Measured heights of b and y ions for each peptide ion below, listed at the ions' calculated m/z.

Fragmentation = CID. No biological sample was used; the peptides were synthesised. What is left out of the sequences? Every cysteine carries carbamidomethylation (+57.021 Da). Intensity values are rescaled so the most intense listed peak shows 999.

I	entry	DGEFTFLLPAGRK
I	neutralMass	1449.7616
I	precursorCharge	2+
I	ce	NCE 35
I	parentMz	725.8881
m/z (Th)  Int.      Annotation
=============================
302.098   36        b3+
303.214   12        y2+
321.208   1         y6++
360.235   26        y3+
431.272   30        y4+
449.167   56        b4+
451.285   14        y8++
501.808   43        y9++
528.325   999       y5+
550.214   39        b5+
575.343   136       y10++
639.864   30        y11++
641.409   451       y6+
668.375   311       y12++
697.283   295       b6+
754.493   280       y7+
810.367   154       b7+
901.562   295       y8+
923.451   120       b8+
1002.609  198       y9+
1020.504  11        b9+
1091.541  7         b10+
1148.562  3         b11+
1149.678  30        y10+
1278.720  3         y11+
1304.663  36        b12+

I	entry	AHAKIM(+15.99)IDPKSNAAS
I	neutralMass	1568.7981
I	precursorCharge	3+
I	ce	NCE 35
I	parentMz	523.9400
m/z (Th)  Int.      Annotation
=============================
177.087   22        y2+
209.103   194       b2+
248.124   4         y3+
261.163   3         b5++
280.140   35        b3+
334.681   8         b6++
337.677   21        y7++
362.167   2         y4+
391.223   48        b7++
395.190   1         y8++
408.235   27        b4+
448.737   640       b8++
449.199   243       y5+
451.733   5         y9++
497.263   17        b9++
521.319   1         b5+
561.310   251       b10++
577.294   5         y6+
581.792   8         y11++
604.826   40        b11++
645.840   60        y12++
661.848   48        b12++
668.355   37        b6+
674.347   388       y7+
681.358   531       y13++
697.366   347       b13++
732.885   999       b14++
781.439   53        b7+
789.374   26        y8+
896.466   244       b8+
902.458   18        y9+
993.519   4         b9+
1049.493  3         y10+
1121.614  2         b10+
1162.577  3         y11+
1208.646  1         b11+

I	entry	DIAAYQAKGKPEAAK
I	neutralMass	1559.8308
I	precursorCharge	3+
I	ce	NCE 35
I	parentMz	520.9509
m/z (Th)  Int.      Annotation
=============================
147.113   1         y1+
218.150   1         y2+
229.118   51        b2+
258.145   3         y5++
289.187   3         y3+
300.155   23        b3+
350.703   3         y7++
371.193   10        b4+
418.230   1         y4+
450.269   4         y9++
459.738   1         b9++
515.282   21        y5+
534.256   1         b5+
595.830   82        y11++
631.349   168       y12++
636.833   7         b12++
643.377   1         y6+
662.314   1         b6+
666.867   999       y13++
672.351   2         b13++
700.399   7         y7+
707.870   3         b14++
723.409   2         y14++
733.352   3         b7+
828.494   1         y8+
861.446   1         b8+
899.531   1         y9+
918.468   1         b9+
1046.563  1         b10+

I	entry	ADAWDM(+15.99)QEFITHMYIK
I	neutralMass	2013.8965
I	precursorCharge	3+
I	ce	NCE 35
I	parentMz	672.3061
m/z (Th)  Int.      Annotation
=============================
212.134   18        y3++
258.108   78        b3+
260.197   14        y2+
346.183   4         y5++
396.707   13        y6++
423.260   5         y3+
444.188   59        b4+
453.249   13        y7++
559.215   94        b5+
655.334   103       y10++
691.360   28        y5+
706.250   12        b6+
728.852   182       y11++
731.309   5         b12++
786.365   999       y12++
878.361   52        b14++
879.405   809       y13++
914.923   727       y14++
934.903   47        b15++
972.437   96        y15++
1110.420  12        b9+
1181.602  2         y9+
1324.551  4         b11+